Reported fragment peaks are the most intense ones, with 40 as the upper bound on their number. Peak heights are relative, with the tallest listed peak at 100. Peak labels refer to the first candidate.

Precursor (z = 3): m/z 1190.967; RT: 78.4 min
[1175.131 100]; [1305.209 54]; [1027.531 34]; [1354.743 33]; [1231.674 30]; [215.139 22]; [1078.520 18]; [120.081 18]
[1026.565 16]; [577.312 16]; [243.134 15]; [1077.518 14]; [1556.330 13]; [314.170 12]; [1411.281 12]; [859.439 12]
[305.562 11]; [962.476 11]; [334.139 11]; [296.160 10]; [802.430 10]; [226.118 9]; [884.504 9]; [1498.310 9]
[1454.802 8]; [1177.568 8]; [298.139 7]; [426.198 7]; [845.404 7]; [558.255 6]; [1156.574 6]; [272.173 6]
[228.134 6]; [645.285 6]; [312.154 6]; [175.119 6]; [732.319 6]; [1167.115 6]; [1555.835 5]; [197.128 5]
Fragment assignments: [(175.12, "y1 +R"), (884.50, "y8"), (1026.57, "y18^2"), (1175.13, "y21^2 +PAE"), (1231.67, "y22^2 +I"), (1305.21, "y23^2 +F"), (1354.74, "y24^2 +V"), (1411.28, "y25^2 +L"), (1454.80, "y26^2 +S"), (1498.31, "y27^2 +S"), (1555.84, "y28^2 +D"), (243.13, "b2 +EI"), (314.17, "b3 +A"), (962.48, "b9"), (296.16, "b3-18"), (558.26, "b5-18"), (645.29, "b6-18"), (732.32, "b7-18"), (845.40, "b8-18"), (215.14, "a2"), (298.14, "PAE internal"), (334.14, "AFD internal"), (120.08, "immonium F"), (1556.33, "y28^2 M+1")]
Rank 1: EIAFDSSLVFIPAEFRPAPLQNMLPSLMAPLR, probability 90%
Theoretical neutral mass: 3569.8779 Da; Share of listed intensity explained: 71%; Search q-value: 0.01; Protein match: Collagen alpha-3(VI) chain (Col6a3, E9PWQ3); Protein positions: 593-624; Species: Mus musculus; Observed mass: 3569.879 Da

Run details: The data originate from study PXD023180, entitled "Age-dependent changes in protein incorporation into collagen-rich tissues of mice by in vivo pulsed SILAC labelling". The sample material stems from Mus musculus. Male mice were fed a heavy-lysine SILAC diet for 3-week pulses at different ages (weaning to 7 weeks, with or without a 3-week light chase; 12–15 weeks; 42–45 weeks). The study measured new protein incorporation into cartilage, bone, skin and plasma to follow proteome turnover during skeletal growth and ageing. Experimental condition: treatment: pulsed SILAC heavy lysine diet. Digestion protease: trypsin. Fragmentation technique: HCD.